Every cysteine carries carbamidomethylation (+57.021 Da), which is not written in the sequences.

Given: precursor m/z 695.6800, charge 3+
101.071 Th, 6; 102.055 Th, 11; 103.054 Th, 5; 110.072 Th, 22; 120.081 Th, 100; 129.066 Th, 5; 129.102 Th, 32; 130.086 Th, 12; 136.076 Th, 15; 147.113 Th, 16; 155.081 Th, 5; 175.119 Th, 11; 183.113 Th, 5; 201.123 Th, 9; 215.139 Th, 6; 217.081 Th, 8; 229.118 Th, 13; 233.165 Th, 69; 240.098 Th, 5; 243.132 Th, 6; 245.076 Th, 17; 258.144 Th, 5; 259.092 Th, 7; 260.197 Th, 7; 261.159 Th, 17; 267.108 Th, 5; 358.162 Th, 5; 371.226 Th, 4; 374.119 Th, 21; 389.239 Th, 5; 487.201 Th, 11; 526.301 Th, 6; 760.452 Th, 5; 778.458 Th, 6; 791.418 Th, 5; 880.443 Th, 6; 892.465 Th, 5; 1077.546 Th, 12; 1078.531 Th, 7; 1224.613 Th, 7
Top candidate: FIIDEELFGQTHQHELK isolated at M+1
Assignment confidence: 55%
Other candidates: FIIDEELFGQ(+0.98)THQHELK, probability 30%
Source protein: E3 ubiquitin-protein ligase NEDD4 (NEDD4, P46934)
Species: Homo sapiens
Peak labels for the leading candidate:
ion	m/z
Q immonium	101.071
E immonium	102.055
H immonium	110.072
F immonium	120.081
y1-H2O	129.102
y1-NH3	130.086
y1	147.113
int(ID-CO)	201.123
int(EL-CO)	215.139
int(DE-CO)	217.081
int(ID)	229.118
a2	233.165
int(EL)	243.132
int(DE)	245.076
int(EE)	259.092
y2	260.197
b2	261.159
int(HE)	267.108
int(IDE)	358.162
y3-H2O	371.226
int(DEE)	374.119
y3	389.239
int(IDEE)	487.201
y4	526.301
y6	791.418
y7	892.465
y9	1077.546
y10	1224.613

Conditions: This one is from Homo sapiens. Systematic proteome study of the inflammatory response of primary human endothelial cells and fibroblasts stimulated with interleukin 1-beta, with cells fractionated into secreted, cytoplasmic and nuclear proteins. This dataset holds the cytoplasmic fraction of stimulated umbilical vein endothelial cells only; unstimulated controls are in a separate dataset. Conditions of this sample: strain: HUVEC (primary human umbilical vein endothelial cells); material: endothelial cells; treatment: interleukin 1-beta; extract: cytoplasmic fraction; method: Q Exactive, data-dependent acquisition, label-free. The protein sample was treated with trypsin for digestion. MS2 fragmentation method: HCD.